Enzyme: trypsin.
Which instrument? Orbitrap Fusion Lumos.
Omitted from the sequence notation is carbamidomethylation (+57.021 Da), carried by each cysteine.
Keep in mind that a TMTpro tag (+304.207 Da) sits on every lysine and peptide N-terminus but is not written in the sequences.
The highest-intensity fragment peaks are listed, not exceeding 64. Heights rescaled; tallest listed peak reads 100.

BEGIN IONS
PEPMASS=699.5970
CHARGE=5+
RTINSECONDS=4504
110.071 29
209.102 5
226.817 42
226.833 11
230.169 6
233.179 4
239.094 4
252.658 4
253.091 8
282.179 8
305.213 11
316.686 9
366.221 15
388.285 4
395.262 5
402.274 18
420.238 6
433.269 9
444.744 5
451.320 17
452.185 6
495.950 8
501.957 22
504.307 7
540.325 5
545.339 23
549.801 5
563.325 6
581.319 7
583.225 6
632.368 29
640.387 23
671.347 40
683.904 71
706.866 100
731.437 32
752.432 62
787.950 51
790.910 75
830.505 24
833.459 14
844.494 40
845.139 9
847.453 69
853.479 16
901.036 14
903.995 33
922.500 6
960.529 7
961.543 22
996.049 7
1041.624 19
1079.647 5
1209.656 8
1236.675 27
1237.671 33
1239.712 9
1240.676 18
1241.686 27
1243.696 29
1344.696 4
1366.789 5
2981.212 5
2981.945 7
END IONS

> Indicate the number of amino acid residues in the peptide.
Its length is 26 residues.

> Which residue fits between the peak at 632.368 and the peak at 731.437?
Subtraction gives 99.069, which matches the residue mass of valine (V) (99.068).

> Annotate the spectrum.
mz,ion
110.071,imm H
209.102,int AH
253.091,int HD
282.179,int PAL
305.213,whole tag
395.262,int PALI
402.274,y4++
433.269,b1
451.320,y1
452.185,int HDQA
501.957,y10+++
504.307,b2
540.325,y6++
549.801,b7++
563.325,y12+++
632.368,b3
640.387,y8++
671.347,b9++
683.904,y9++
706.866,b10++
731.437,b4
752.432,y10++
787.950,y11++
790.910,b12++
830.505,b5
844.494,y12++
845.139,y20+++
847.453,b13++
901.036,y13++
903.995,b14++
960.529,b15++
961.543,b6
996.049,b16++
1041.624,y16++
1079.647,y6
1366.789,y9

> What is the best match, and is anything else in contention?
#1 QAQVVMHDQAPALIIAHSTVFEPVRK: 0.99

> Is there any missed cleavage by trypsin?
Yes; the enzyme missed 1, after R25.

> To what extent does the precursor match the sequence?
A theoretical m/z of 699.5978 puts the error at -1.1 ppm.